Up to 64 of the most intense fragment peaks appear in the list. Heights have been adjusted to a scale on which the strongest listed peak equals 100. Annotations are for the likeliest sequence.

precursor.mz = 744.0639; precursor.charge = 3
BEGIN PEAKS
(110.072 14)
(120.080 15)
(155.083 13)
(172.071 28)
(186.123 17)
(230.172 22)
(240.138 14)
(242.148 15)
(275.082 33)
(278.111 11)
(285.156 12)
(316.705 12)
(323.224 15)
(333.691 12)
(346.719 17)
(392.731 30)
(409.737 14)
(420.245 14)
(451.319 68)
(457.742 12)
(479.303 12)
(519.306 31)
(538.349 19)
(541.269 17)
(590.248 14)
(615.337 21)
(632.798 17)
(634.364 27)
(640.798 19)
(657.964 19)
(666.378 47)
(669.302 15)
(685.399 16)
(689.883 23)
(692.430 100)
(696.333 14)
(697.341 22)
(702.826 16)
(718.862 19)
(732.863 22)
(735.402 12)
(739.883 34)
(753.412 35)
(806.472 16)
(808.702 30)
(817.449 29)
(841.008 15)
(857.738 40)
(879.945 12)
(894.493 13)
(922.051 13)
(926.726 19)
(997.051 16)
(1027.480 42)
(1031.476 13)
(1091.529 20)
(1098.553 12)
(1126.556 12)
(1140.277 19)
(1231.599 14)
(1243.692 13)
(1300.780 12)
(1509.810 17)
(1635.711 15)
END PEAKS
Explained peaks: 451.319 y1 +K[+304.2071], 538.349 y2 +S, 692.430 y4 +PG, 346.719 y4++, 420.245 b1 +[+304.2071]-D, 519.306 b2 +V, 666.378 b3 +F, 753.412 b4 +S, 1027.480 b6 +C[+57.0215]N, 1126.556 b7 +V, 735.402 b4-H2O, 1098.553 a7, 285.156 GNL internal, 120.080 Imm-F
Putative IDs:
1. [+304.2071]-DVFSC[+57.0215]NVGNLQPGSK[+304.2071] (prob. 99%)
Mods: a TMTpro tag on the N-terminus, carbamidomethylation on C5 and a TMTpro tag on K15
Molecular formula: C84[13C]14H158N22[15N]4O30S
Calculated monoisotopic mass: 2229.1709 Da
Intensity explained: 32%
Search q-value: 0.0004

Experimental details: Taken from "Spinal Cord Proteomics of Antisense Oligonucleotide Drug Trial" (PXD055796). Organism of origin: Homo sapiens. The sample: run type: fraction series; material: spinal cord tissue; extract: high-pH reversed-phase peptide fraction; fraction: 05. Enzyme used for proteolysis: trypsin. Mass spectrometer Orbitrap Astral, fragmentation HCD.